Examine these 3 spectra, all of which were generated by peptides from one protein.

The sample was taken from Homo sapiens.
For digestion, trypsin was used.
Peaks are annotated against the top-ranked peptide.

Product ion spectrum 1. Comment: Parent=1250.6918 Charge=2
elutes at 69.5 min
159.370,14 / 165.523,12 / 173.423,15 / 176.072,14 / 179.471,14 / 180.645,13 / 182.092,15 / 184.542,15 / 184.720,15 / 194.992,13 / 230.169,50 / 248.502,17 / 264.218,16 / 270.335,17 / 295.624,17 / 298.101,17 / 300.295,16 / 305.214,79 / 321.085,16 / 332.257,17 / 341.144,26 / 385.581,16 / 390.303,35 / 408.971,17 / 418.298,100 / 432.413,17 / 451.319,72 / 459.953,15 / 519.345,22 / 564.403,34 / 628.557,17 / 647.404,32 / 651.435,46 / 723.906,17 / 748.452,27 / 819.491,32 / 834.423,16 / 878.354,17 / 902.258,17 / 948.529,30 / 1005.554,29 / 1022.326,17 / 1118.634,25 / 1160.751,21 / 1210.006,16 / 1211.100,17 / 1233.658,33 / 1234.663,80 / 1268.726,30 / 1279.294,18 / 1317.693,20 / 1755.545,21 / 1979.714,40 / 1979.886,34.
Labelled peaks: intact tag (305.214), int. PEN (341.144), a1 (390.303), b1 (418.298), y1 (451.319), b2 (519.345), y2 (564.403), b3 (647.404), y3 (651.435), b4 (748.452), b5 (819.491), b6 (948.529), b7 (1005.554), b8 (1118.634), b9 (1233.658)
Possible identities:
1. [TMTpro]-ITQTAEGLDPENYLSIK[TMTpro] [99%]

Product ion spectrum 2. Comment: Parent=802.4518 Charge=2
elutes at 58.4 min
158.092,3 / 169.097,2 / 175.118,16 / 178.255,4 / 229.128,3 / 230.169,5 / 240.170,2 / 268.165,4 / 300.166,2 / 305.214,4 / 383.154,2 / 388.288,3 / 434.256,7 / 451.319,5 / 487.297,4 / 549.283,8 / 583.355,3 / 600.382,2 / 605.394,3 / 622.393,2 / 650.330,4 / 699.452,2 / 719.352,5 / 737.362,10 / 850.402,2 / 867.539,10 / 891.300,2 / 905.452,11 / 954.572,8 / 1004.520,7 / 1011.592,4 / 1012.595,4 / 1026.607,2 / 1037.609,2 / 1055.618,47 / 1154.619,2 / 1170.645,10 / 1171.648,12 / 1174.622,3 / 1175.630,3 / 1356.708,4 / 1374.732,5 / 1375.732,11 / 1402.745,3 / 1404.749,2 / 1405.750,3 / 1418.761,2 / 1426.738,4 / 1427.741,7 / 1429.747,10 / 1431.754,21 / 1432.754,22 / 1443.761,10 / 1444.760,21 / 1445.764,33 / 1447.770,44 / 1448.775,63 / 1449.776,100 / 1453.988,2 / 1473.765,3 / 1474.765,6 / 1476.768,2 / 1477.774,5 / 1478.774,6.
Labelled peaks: y1-NH3 (158.092), y1 (175.118), y2-NH3 (229.128), int. PAV (268.165), y3-NH3 (300.166), intact tag (305.214), b1 (434.256), y5 (487.297), b2 (549.283), y6-NH3 (583.355), y6 (600.382), b3 (650.330), y7 (699.452), b4-H2O (719.352), b4 (737.362), y9 (867.539), b6 (905.452), y10 (954.572), b7 (1004.520), y11-H2O (1037.609), y11 (1055.618), y12 (1170.645), y12 isotope (1171.648), b9 (1174.622), b9 isotope (1175.630)
Possible identities:
1. [TMTpro]-EDTSPAVLGLAAR [99%]

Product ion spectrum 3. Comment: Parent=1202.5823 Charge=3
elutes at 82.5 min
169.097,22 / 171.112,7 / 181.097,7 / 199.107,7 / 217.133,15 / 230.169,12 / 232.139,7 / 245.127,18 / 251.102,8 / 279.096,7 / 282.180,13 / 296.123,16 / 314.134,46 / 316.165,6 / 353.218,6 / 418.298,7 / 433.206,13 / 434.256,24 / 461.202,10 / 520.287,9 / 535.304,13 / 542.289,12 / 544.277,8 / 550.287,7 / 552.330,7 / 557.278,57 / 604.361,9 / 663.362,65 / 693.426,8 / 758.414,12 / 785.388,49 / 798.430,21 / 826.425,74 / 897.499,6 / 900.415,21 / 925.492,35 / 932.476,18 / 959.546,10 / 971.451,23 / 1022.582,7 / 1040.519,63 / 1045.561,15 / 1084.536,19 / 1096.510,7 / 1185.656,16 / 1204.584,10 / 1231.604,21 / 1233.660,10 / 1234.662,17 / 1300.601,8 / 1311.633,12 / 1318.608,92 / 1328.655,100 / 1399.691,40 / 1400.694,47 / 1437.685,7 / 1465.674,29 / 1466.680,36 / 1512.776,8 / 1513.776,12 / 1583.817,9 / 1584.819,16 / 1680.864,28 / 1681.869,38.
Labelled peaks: int. PA (169.097), int. PT-CO (171.112), int. PT-H2O (181.097), int. PT (199.107), int. FP-CO (217.133), y2 (232.139), int. FP (245.127), int. DY-CO (251.102), int. DY (279.096), int. PAI (282.180), int. PTD-H2O (296.123), int. PTD (314.134), int. FPA (316.165), int. PAIA (353.218), b1 (434.256), int. DFPT (461.202), b2 (535.304), int. PFLAD (544.277), y5 (557.278), b3 (663.362), y7 (785.388), a4 (798.430), b4 (826.425), a5 (897.499), y8 (900.415), b5 (925.492), y9 (971.451), b6 (1040.519), y10 (1084.536), y11 (1231.604), b8-H2O (1300.601), y12-NH3 (1311.633), b8 (1318.608), y12 (1328.655), y13 (1399.691), y13 isotope (1400.694), a9 (1437.685), b9 (1465.674), b9 isotope (1466.680), y14 (1512.776), y14 isotope (1513.776), y15 (1583.817), y15 isotope (1584.819), y16 (1680.864), y16 isotope (1681.869)
Possible identities:
1. [TMTpro]-ETQYVDYDFPTDFPAIAPFLADIDTSHGR [99%]

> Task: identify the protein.
Nidogen-2 (NID2, Q14112).

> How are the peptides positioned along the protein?
ETQYVDYDFPTDFPAIAPFLADIDTSHGR (91-119), EDTSPAVLGLAAR (126-138), ITQTAEGLDPENYLSIK (629-645).

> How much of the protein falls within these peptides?
They cover 59 of 1375 residues (4%).